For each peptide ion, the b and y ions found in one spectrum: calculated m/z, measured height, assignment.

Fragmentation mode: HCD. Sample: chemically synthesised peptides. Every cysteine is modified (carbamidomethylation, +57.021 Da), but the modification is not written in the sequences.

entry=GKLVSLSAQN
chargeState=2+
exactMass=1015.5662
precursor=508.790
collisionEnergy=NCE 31
#mz  Height  ion
133.061  100.0  y1+
186.124  14.0  b2+
261.119  25.0  y2+
299.208  9.0  b3+
332.156  6.0  y3+
398.276  35.0  b4+
419.188  12.0  y4+
480.280  2.0  y9++
485.308  8.0  b5+
532.273  3.0  y5+
598.392  18.0  b6+
619.305  6.0  y6+
685.424  11.0  b7+
756.461  14.0  b8+
831.457  3.0  y8+
884.520  19.0  b9+

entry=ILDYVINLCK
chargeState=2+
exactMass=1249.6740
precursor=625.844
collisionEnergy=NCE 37
#mz  Height  ion
147.113  11.0  y1+
227.175  45.0  b2+
307.143  100.0  y2+
342.202  51.0  b3+
420.228  46.0  y3+
534.270  84.0  y4+
604.334  7.0  b5+
647.354  75.0  y5+
746.423  43.0  y6+
909.486  26.0  y7+
1024.513  53.0  y8+
1137.597  19.0  y9+

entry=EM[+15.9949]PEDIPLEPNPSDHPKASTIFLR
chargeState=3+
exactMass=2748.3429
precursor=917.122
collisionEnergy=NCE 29
#mz  Height  ion
175.119  5.0  y1+
277.085  14.0  b2+
585.343  3.0  y10++
618.208  3.0  b5+
731.292  6.0  b6+
734.899  11.0  y13++
736.435  2.0  y6+
807.472  2.0  y7+
840.447  47.0  y15++
904.968  8.0  y16++
961.510  4.0  y17++
1010.037  100.0  y18++
1032.620  12.0  y9+
1066.579  5.0  y19++
1124.092  6.0  y20++
1169.679  13.0  y10+
1237.140  16.0  y22++
1284.706  2.0  y11+
1371.738  3.0  y12+
1468.791  5.0  y13+
1679.886  6.0  y15+

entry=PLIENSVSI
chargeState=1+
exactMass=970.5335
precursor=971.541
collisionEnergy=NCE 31
#mz  Height  ion
211.144  100.0  b2+
219.134  5.0  y2+
318.202  2.0  y3+
324.228  47.0  b3+
453.271  67.0  b4+
567.314  29.0  b5+
648.320  2.0  y6+
654.346  34.0  b6+
753.414  11.0  b7+
840.446  7.0  b8+

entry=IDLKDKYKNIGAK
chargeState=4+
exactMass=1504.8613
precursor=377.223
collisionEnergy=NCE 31
#mz  Height  ion
147.113  37.0  y1+
218.150  10.0  y2+
229.118  16.0  b2+
275.171  38.0  y3+
388.255  14.0  y4+
388.896  8.0  y10+++
397.232  8.0  y7++
426.591  60.0  y11+++
453.926  5.0  b12+++
461.279  21.0  y8++
464.933  77.0  y12+++
502.298  32.0  y5+
518.793  46.0  y9++
582.840  100.0  y10++
630.393  22.0  y6+
639.382  11.0  y11++
793.457  11.0  y7+
1036.579  10.0  y9+

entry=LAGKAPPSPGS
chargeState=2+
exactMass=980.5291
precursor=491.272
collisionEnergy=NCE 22
#mz  Height  ion
185.128  36.0  b2+
242.150  1.0  b3+
260.124  100.0  y3+
347.156  3.0  y4+
370.245  12.0  b4+
399.211  1.0  y9++
410.240  4.0  b9++
434.730  4.0  y10++
438.751  14.0  b10++
441.282  25.0  b5+
444.209  3.0  y5+
538.335  4.0  b6+
541.262  28.0  y6+
612.299  13.0  y7+
635.388  3.0  b7+
722.420  85.0  b8+
740.394  1.0  y8+
797.415  75.0  y9+
868.452  23.0  y10+
876.494  1.0  b10+

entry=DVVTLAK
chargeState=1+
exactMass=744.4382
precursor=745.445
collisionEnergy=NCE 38
#mz  Height  ion
147.113  77.1  y1+
215.103  100.0  b2+
218.150  65.7  y2+
314.171  50.0  b3+
331.234  37.1  y3+
415.219  71.4  b4+
432.282  55.7  y4+
528.303  14.3  b5+
531.350  22.9  y5+

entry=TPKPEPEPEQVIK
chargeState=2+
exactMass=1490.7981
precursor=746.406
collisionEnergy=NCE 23
#mz  Height  ion
147.113  4.0  y1+
199.108  5.0  b2+
260.197  5.0  y2+
327.203  27.0  b3+
359.265  1.0  y3+
487.324  2.0  y4+
553.298  6.0  b5+
567.277  4.0  b10++
583.309  3.0  y10++
616.812  9.0  b11++
647.356  100.0  y11++
673.354  4.0  b12++
695.882  6.0  y12++
713.419  5.0  y6+
779.393  4.0  b7+
939.515  10.0  y8+
1005.489  2.0  b9+
1068.557  2.0  y9+
1133.547  2.0  b10+
1165.610  34.0  y10+
1232.616  3.0  b11+
1293.705  2.0  y11+
1345.700  2.0  b12+

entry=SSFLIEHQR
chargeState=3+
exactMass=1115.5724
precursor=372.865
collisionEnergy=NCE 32
#mz  Height  ion
175.071  18.0  b2+
175.119  28.1  y1+
220.622  16.9  y3++
303.178  22.5  y2+
322.140  1.1  b3+
341.685  22.5  y5++
398.227  15.7  y6++
440.236  64.1  y3+
471.761  1.1  y7++
569.279  100.0  y4+
682.363  86.5  y5+
795.447  27.0  y6+

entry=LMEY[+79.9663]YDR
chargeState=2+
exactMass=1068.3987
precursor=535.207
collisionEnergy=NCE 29
#mz  Height  ion
175.119  13.0  y1+
245.132  12.0  b2+
290.146  4.0  y2+
374.174  3.0  b3+
413.144  3.0  y5++
453.209  8.0  y3+
478.665  31.0  y6++
696.239  29.0  y4+
825.281  100.0  y5+
956.322  49.0  y6+

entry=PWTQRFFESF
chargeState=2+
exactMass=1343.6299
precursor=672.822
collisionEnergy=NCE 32
#mz  Height  ion
166.086  28.0  y1+
253.118  25.0  y2+
284.139  32.0  b2+
335.177  4.0  b5++
382.161  2.0  y3+
385.187  3.0  b3+
408.711  5.0  b6++
482.245  3.0  b7++
546.767  12.0  b8++
590.283  7.0  b9++
669.347  7.0  b5+
816.415  6.0  b6+
832.399  8.0  y6+
960.457  15.0  y7+
963.484  10.0  b7+
1061.505  100.0  y8+
1092.526  19.0  b8+
1179.558  4.0  b9+
1247.584  53.0  y9+

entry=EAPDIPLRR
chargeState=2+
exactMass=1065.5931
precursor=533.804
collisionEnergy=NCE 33
#mz  Height  ion
175.119  19.0  y1+
201.087  4.0  b2+
271.182  13.0  y4++
327.724  100.0  y5++
413.167  2.0  b4+
433.764  60.0  y7++
469.283  31.0  y8++
526.251  2.0  b5+
541.357  21.0  y4+
654.441  6.0  y5+
769.468  3.0  y6+
866.521  7.0  y7+
892.489  4.0  b8+